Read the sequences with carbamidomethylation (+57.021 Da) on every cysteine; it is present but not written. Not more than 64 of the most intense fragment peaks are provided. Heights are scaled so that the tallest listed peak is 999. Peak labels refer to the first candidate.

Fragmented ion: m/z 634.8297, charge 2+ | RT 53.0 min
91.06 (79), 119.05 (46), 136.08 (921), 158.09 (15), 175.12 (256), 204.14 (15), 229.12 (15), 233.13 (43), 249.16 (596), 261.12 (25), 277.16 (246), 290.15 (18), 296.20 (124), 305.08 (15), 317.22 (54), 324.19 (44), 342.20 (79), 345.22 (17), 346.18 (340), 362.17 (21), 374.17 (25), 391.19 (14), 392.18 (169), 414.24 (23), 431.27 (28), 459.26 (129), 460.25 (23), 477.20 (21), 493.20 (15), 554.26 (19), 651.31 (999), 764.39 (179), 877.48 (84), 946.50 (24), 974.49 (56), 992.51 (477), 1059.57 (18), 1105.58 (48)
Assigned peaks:
m/z 136.08: imm(Y)
m/z 158.09: y1-NH3
m/z 175.12: y1
m/z 229.12: internal LS(+27.99)
m/z 233.13: internal PY-CO
m/z 249.16: a2
m/z 261.12: internal PY
m/z 277.16: b2
m/z 290.15: y2
m/z 324.19: internal LS(+27.99)L-H2O
m/z 342.20: internal LS(+27.99)L
m/z 362.17: internal PYT
m/z 374.17: b3-H2O
m/z 391.19: y3
m/z 392.18: b3
m/z 477.20: internal PYTD
m/z 554.26: y4
m/z 651.31: y5
m/z 764.39: y6
m/z 877.48: y7
m/z 974.49: y8-H2O
m/z 992.51: y8
m/z 1105.58: y9
Possible identities:
  YLS(+27.99)LLPYTDR - 0.90
Mods: formylation on S3 | Calculated mass: 1267.6449 Da | Precursor mass error: -0.0 ppm | Measured neutral mass: 1267.645 Da | Residues whose order the peaks leave open: none

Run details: The protein sample was treated with trypsin for digestion. The experiment used HCD for fragmentation.